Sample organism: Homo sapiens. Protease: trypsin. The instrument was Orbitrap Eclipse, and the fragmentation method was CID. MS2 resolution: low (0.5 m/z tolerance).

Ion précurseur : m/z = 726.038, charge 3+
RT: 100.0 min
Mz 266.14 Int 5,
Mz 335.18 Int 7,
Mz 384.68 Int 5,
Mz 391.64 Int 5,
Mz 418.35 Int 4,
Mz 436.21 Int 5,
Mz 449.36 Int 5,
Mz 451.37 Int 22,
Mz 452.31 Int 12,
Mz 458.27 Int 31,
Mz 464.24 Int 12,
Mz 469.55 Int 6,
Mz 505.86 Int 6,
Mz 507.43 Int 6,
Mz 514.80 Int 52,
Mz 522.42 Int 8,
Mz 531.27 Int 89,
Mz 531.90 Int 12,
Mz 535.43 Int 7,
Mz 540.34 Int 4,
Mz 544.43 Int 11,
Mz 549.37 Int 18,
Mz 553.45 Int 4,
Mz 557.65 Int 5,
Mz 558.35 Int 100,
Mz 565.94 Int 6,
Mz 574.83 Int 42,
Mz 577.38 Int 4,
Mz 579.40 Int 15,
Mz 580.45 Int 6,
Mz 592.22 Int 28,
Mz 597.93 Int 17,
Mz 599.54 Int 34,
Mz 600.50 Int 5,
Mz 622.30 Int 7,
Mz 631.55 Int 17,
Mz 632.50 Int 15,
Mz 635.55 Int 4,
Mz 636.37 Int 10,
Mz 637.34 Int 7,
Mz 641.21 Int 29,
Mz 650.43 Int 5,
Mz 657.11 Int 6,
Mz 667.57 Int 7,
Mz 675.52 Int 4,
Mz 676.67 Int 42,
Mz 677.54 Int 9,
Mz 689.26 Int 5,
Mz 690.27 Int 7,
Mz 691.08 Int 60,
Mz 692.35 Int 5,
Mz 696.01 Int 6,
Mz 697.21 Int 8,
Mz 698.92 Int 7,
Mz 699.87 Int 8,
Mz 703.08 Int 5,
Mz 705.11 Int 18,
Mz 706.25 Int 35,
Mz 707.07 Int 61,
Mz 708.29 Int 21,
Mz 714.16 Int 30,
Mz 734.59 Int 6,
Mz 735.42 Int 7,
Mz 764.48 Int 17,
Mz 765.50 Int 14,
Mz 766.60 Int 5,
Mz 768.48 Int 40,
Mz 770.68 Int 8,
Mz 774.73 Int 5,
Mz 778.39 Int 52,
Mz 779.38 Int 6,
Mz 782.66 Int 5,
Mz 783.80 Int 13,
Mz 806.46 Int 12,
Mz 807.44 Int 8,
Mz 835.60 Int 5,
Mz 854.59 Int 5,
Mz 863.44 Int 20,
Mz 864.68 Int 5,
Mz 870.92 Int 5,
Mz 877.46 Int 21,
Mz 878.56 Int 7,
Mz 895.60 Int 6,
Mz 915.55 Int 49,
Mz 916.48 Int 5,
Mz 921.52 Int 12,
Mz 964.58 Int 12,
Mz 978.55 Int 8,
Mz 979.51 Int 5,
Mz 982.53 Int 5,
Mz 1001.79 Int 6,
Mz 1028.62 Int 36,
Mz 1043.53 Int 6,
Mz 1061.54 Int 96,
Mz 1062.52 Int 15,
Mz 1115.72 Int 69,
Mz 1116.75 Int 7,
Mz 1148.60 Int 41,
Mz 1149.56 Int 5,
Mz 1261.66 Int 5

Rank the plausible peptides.
(+304.21)-FTSGAFLSPSVSVQEC(+57.02)R
Confidence: secure, 99%

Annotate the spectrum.
b_8^2 at 558.35, y_9 at 1061.54, y_9^2 at 531.27, b_8 at 1115.72, b_11-H2O^2 at 691.08, y_6 at 778.39, b_6 at 915.55, y_10^2 at 574.83, y_10 at 1148.60, b_5 at 768.48, b_7 at 1028.62, y_4 at 592.22, y_7 at 877.46, b_8-H2O^2 at 549.37, y_12^2 at 705.11, y_11^2 at 631.55, b_9-H2O^2 at 597.93, y_9+i at 1062.52, y_8 at 964.58, y_3 at 464.24, b_15^2 at 921.52, y_9-H2O^2 at 522.42, b_11^2 at 699.87, y_7+i at 878.56, b_8+i at 1116.75, y_2 at 335.18, b_2-H2O at 535.43, y_9-H2O at 1043.53, y_6+i at 779.38, y_10+i at 1149.56, b_6+i at 916.48, b_10^2 at 650.43, y_11 at 1261.66, b_2 at 553.45

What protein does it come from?
Nuclear pore complex protein Nup98-Nup96 (NUP98, P52948), residues 1053 to 1069.

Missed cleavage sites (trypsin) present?
No.

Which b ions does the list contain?
b2, b5, b6, b7, b8, b10, b11 and b15.